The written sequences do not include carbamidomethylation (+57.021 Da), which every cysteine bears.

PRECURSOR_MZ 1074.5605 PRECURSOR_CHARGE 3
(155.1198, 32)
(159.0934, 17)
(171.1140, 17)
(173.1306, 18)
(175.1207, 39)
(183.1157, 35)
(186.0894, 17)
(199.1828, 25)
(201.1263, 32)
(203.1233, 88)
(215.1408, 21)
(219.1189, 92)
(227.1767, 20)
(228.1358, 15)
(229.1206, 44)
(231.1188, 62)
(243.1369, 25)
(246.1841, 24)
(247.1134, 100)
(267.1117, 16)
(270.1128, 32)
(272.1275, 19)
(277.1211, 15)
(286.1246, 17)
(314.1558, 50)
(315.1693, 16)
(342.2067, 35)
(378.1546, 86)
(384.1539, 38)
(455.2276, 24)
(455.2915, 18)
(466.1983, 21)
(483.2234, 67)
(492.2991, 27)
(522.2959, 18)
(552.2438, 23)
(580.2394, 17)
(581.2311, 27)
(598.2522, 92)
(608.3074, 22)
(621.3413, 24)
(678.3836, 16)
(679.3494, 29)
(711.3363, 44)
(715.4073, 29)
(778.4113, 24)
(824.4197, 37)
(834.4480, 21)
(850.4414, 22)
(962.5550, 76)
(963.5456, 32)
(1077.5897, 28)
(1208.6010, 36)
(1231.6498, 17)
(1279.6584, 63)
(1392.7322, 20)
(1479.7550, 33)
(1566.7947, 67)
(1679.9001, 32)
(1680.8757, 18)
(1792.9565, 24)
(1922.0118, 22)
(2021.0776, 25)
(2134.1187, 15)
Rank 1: M(+15.99)VMPGDNVDIIVELISSIAMDKNVEFAVR
Conf.: 65%
Alternatives: MVM(+15.99)PGDNVDIIVELISSIAMDKNVEFAVR (prob. 35%)
Precursor neutral mass: 3220.660 Da
Peak annotations (first sequence):
| m/z | ion |
|---|---|
| 175.1207 | y1 |
| 183.1157 | b2-CH4SO |
| 219.1189 | a2 |
| 247.1134 | b2 |
| 270.1128 | PGD internal |
| 286.1246 | MPG internal |
| 314.1558 | b3-CH4SO |
| 342.2067 | DII internal |
| 378.1546 | b3 |
| 384.1539 | PGDN internal |
| 455.2915 | IIVE internal |
| 483.2234 | PGDNV internal |
| 492.2991 | y4 |
| 598.2522 | PGDNVD internal |
| 621.3413 | y5 |
| 834.4480 | y7 |
| 962.5550 | y8 |
| 963.5456 | y8 iso1 |
| 1077.5897 | y9 |
| 1208.6010 | y10 |
| 1279.6584 | y11 |
| 1392.7322 | y12 |
| 1479.7550 | y13 |
| 1566.7947 | y14 |
| 1679.9001 | y15 |
| 1680.8757 | y15 iso1 |
| 1792.9565 | y16 |
| 1922.0118 | y17 |
| 2021.0776 | y18 |
| 2134.1187 | y19 |

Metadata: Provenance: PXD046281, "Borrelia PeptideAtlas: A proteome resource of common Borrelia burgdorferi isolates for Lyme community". Sample species: Borreliella burgdorferi.